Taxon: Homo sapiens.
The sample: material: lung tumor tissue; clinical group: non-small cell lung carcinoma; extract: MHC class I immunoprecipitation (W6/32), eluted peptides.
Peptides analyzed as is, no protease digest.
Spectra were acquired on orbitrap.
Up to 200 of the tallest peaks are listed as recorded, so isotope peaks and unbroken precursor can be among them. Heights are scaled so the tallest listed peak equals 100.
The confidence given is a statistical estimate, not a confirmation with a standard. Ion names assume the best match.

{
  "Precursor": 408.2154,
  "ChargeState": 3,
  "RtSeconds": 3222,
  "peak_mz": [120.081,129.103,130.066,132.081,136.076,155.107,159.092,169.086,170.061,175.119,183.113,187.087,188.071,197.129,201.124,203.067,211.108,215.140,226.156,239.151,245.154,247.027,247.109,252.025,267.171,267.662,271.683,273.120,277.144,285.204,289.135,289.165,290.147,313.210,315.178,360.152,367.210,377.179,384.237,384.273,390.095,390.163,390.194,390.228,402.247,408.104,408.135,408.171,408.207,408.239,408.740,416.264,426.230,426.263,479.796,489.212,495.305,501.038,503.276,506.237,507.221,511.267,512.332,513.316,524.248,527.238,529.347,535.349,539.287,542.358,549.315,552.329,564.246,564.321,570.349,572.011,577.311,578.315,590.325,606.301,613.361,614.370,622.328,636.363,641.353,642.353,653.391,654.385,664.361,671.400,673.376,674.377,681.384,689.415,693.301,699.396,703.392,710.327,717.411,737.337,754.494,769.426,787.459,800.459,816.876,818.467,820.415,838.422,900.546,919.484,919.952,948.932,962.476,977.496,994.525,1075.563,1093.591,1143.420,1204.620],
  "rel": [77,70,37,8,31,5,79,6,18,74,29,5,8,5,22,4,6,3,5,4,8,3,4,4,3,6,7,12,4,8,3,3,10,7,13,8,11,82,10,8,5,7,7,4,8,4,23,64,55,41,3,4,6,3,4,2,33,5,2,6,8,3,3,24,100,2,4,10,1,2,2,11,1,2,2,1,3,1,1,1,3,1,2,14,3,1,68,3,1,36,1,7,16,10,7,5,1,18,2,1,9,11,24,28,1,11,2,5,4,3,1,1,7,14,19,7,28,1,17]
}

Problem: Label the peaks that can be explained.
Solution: y1 +R = 175.119, y2 +D = 290.147, y3 +S = 377.179, y4 +F = 524.248, y5 +W = 710.327, y6 +K = 838.422, y7 +R = 994.525, y8 +V = 1093.591, b4 = 513.316, b5 +W = 699.396, y2-NH3 = 273.120, y3-NH3 = 360.152, y4-H2O = 506.237, y4-NH3 = 507.221, y5-NH3 = 693.301, y6-H2O = 820.415, y7-NH3 = 977.496, b2-H2O = 211.108, b3-H2O = 367.210, b4-H2O = 495.305, b5-H2O = 681.384, a2 = 201.124, a5 = 671.400, internal-SD = 203.067, internal-RK = 285.204, internal-VRK = 384.273, internal-VRKW = 570.349, F immonium = 120.081, W immonium = 159.092

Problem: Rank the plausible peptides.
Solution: EVRKWFSDR
Chance of being right: 0.99

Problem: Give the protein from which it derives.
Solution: Zinc fingers and homeoboxes protein 3 (ZHX3, Q9H4I2), residues 537 to 545.

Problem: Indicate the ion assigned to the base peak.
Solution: mz=524.248; ion=y4; description=the last 4 residues (FSDR), charge 1+